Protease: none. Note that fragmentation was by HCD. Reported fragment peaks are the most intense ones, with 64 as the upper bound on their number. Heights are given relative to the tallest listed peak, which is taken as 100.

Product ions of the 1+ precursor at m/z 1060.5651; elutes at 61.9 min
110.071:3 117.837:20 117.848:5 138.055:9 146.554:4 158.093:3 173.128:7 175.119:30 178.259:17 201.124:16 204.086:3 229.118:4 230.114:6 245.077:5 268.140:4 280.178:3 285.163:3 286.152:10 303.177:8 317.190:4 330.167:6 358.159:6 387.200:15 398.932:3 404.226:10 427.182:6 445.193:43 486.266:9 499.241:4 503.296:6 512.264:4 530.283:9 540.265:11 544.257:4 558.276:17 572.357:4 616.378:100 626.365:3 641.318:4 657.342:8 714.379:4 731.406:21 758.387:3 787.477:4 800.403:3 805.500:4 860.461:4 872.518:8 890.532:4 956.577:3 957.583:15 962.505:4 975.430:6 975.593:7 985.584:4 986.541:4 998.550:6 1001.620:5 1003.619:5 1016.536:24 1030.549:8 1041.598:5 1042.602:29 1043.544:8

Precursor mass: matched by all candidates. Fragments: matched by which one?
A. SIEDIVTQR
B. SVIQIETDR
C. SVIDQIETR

Option A.

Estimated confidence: 0.99
Fragment assignments:
* 616.38 = y5+
* 445.19 = b4+
* 175.12 = y1+
* 731.41 = y6+
* 558.28 = b5+
* 201.12 = b2+
* 540.27 = b5-H2O+
* 404.23 = y3+
* 530.28 = a5+
* 486.27 = y4-NH3+
* 1043.54 = prec-NH3+
* 303.18 = y2+
* 657.34 = b6+
* 173.13 = a2+
* 503.30 = y4+
* 330.17 = b3+
* 427.18 = b4-H2O+
* 358.16 = IED internal
* 230.11 = TQ internal
* 245.08 = ED internal
* 714.38 = y6-NH3+
* 860.46 = y7+
* 229.12 = DI internal
* 758.39 = b7+